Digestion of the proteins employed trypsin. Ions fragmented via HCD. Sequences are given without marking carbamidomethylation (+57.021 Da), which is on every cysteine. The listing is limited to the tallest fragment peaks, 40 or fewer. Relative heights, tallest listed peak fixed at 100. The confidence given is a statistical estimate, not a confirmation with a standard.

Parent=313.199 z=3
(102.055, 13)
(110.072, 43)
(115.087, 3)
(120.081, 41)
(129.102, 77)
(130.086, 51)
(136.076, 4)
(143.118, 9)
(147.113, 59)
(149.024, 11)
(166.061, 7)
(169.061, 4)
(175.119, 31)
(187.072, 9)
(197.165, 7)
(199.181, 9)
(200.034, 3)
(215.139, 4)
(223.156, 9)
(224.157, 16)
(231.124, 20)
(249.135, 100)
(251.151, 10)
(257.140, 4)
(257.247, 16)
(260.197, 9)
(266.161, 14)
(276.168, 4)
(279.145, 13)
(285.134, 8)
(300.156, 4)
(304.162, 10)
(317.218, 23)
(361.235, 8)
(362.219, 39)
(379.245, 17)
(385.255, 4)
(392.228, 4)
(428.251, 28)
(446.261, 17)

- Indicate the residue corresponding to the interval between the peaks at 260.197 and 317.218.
  The gap amounts to 57.021; the matching residue is glycine (G) at residue mass 57.021.

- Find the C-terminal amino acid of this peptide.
  Residue: lysine (K).

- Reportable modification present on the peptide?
  No, none to report.

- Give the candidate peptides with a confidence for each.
  1) KHIIEGLK: 99%

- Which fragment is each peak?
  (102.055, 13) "Imm-E"
(110.072, 43) "Imm-H"
(115.087, 3) "?"
(120.081, 41) "?"
(129.102, 77) "y1-H2O"
(130.086, 51) "y1-NH3"
(136.076, 4) "?"
(143.118, 9) "?"
(147.113, 59) "y1"
(149.024, 11) "?"
(166.061, 7) "?"
(169.061, 4) "int(EG-H2O)"
(175.119, 31) "?"
(187.072, 9) "int(EG)"
(197.165, 7) "?"
(199.181, 9) "?"
(200.034, 3) "?"
(215.139, 4) "?"
(223.156, 9) "int(HI-CO)"
(224.157, 16) "?"
(231.124, 20) "?"
(249.135, 100) "b2-NH3"
(251.151, 10) "int(HI)"
(257.140, 4) "?"
(257.247, 16) "?"
(260.197, 9) "y2"
(266.161, 14) "b2"
(276.168, 4) "?"
(279.145, 13) "?"
(285.134, 8) "?"
(300.156, 4) "int(IEG)"
(304.162, 10) "?"
(317.218, 23) "y3"
(361.235, 8) "b3-H2O"
(362.219, 39) "b3-NH3"
(379.245, 17) "b3"
(385.255, 4) "?"
(392.228, 4) "?"
(428.251, 28) "y4-H2O"
(446.261, 17) "y4"